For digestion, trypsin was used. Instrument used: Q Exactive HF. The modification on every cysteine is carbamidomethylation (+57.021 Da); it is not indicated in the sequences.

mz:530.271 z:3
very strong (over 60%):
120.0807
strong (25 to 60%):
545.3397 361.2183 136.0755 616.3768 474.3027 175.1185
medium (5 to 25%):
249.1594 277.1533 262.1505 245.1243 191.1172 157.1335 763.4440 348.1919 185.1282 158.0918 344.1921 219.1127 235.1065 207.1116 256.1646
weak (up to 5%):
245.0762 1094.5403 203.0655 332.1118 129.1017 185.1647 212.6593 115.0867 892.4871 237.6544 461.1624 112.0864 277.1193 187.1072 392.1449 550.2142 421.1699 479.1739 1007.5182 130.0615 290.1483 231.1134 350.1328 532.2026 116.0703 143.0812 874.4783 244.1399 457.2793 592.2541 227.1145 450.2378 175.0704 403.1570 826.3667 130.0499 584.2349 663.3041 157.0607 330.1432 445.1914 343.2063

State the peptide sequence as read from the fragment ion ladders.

A neutral mass of 1587.791 Da follows from the precursor at m/z 530.271 with charge 3+.

y ladder, starting at 19.018 for water plus a proton, read from the C-terminus:
y1 175.1185: +156.1007 = R
y2 262.1505: +87.0320 = S
y3 361.2183: +99.0678 = V
y4 474.3027: +113.0844 = L/I
y5 545.3397: +71.0370 = A
y6 616.3768: +71.0371 = A
y7 763.4440: +147.0672 = F
y8 892.4871: +129.0431 = E
y9 1007.5182: +115.0311 = D
y10 1094.5403: +87.0221 = S
From the last y ion to the intact peptide (MH+): 494.26 = a gap that this step does not resolve

The b-ion series, read from the N-terminus, with a start of 1.007 (one proton):
b2 277.1533: +276.1460 = a gap (could be L/I + Y, in either order)
b3 348.1919: +71.0386 = A
b? 826.3667: +478.1748 = a gap that this step does not resolve

Between the cleavages of b 348.1919 and y 1094.5403, by the precursor mass: 147.07 = F

That gives {276.1460}AFSDEFAALVSR; these steps do not settle the rest. L is written for L/I.

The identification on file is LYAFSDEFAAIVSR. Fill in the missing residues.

LY weighs 276.147, for the gap of 276.1460.
Its calculated mass is 1587.793 Da, and the precursor gives 1587.791.

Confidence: secure
Explained peaks: 120.0807 (Imm-F) | 545.3397 (y(5)) | 361.2183 (y(3)) | 136.0755 (Imm-Y) | 616.3768 (y(6)) | 474.3027 (y(4)) | 175.1185 (y(1)) | 249.1594 (a(2)) | 277.1533 (b(2)) | 262.1505 (y(2)) | 245.1243 (y(2)-NH3) | 191.1172 (internal-AF-CO) | 157.1335 (internal-AI-CO) | 763.4440 (y(7)) | 348.1919 (b(3)) | 185.1282 (internal-AI) | 158.0918 (y(1)-NH3) | 344.1921 (y(3)-NH3) | 219.1127 (internal-AF) | 235.1065 (internal-YA) | 207.1116 (internal-YA-CO) | 256.1646 (internal-AAI) | 245.0762 (internal-DE) | 1094.5403 (y(10)) | 203.0655 (internal-SD) | 115.0867 (internal-AA-CO) | 892.4871 (y(8)) | 237.6544 (y(4)++) | 112.0864 (Imm-R-NH3) | 277.1193 (internal-EF) | 187.1072 (internal-VS) | 392.1449 (internal-DEF) | 421.1699 (internal-AFSD) | 479.1739 (internal-FSDE) | 1007.5182 (y(9)) | 290.1483 (internal-FAA) | 350.1328 (internal-FSD) | 143.0812 (internal-AA) | 874.4783 (y(8)-H2O) | 244.1399 (y(2)-H2O) | 457.2793 (y(4)-NH3) | 175.0704 (internal-SD-CO) | 826.3667 (b(7)) | 343.2063 (y(3)-H2O)